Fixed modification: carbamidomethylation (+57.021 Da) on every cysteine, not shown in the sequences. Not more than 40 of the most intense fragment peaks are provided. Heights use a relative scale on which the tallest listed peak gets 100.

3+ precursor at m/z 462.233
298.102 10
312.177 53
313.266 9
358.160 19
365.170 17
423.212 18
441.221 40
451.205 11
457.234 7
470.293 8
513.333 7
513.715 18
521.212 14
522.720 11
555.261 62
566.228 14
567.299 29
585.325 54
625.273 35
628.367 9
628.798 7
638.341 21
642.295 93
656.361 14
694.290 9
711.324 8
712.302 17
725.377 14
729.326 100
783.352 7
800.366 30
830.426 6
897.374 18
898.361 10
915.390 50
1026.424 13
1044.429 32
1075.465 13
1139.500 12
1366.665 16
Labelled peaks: y2 (312.177) | y3 (441.221) | y4 (555.261) | y5 (642.295) | y6 (729.326) | y6++ (365.170) | y7 (800.366) | y8 (915.390) | y9 (1044.429) | y9++ (522.720) | y11++ (628.798) | b4 (470.293) | b5 (585.325) | b6 (656.361) | b8 (830.426) | y3-H2O (423.212) | y5-NH3 (625.273) | y6-H2O (711.324) | y6-NH3 (712.302) | y8-H2O (897.374) | y8-NH3 (898.361) | y9-H2O (1026.424) | y9-H2O++ (513.715) | y10-H2O (1139.500) | b6-H2O (638.341) | b7-H2O (725.377) | a6 (628.367) | internal-LED (358.160)
Likeliest peptide: KVLEDASSNEHR, probability 99%
Modified residues: none
Molecular formula: C56H93N19O22
Explained intensity: 84%
Bond coverage: 9 of 11
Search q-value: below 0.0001
Protein match: ATP synthase epsilon chain (atpC, Q57B89)
Protein positions: 104-115
Species: Brucella abortus
Order not shown by the fragments: V2-L3, H11-R12

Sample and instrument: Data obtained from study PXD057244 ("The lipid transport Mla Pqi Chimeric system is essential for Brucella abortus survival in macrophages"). Source species: Brucella abortus. Recorded for this sample: material: cell lysate; extract: Strep-tag affinity pull-down of MpcA (MagStrep XT beads). Protease used: trypsin. The data come from timsTOF Pro.